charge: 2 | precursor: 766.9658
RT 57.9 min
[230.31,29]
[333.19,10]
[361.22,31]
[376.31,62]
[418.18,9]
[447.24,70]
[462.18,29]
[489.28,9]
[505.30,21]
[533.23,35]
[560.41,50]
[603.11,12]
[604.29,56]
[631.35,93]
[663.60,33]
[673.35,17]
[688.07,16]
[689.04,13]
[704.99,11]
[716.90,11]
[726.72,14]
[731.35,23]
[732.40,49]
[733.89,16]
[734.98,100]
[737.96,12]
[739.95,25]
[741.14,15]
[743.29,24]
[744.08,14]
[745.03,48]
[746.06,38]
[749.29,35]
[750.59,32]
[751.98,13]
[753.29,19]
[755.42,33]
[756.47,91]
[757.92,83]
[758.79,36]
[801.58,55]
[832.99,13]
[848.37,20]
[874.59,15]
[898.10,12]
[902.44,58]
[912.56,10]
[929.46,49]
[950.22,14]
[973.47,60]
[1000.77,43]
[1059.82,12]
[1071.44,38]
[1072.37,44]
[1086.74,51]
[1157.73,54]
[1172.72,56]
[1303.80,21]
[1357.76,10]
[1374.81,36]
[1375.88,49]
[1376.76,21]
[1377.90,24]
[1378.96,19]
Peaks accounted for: 631.35 (y4); 757.92 (precursor-H2O^2); 447.24 (y2); 376.31 (y1); 973.47 (b7); 902.44 (b6); 604.29 (b4); 1172.72 (y9); 801.58 (y5); 1157.73 (b9); 1086.74 (b8); 560.41 (y3); 732.40 (b5); 929.46 (y6); 1000.77 (y7); 1071.44 (y8); 533.23 (b3); 361.22 (b1); 462.18 (b2); 505.30 (a3); 912.56 (y6-NH3); 333.19 (a1)
Top hit: (+229.16)-MTAAQK(+42.01)ALAK(+229.16)
Estimated confidence: confident
Elemental formula: C62[13C]8H123N15[15N]2O18S
Calculated monoisotopic mass: 1531.9162 Da
Cleavages seen: 9 of 9
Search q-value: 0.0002
Species: Homo sapiens
Measured neutral mass: 1531.917 Da
Order not shown by the fragments: none

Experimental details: The analysed material came from Homo sapiens. Experimental condition: material: cells; health: high grade serous ovarian cancer; extract: acetyl-lysine peptide enrichment (acetylome); multiplexed conditions: cell line pairs (platinum-sensitive and resistant), carboplatin 8 h, 24 h or vehicle, plus bridge channel. The digest was prepared with trypsin. How were the spectra acquired? On Orbitrap Fusion, using CID. Fragment masses are of low resolution, good to about 0.5 m/z.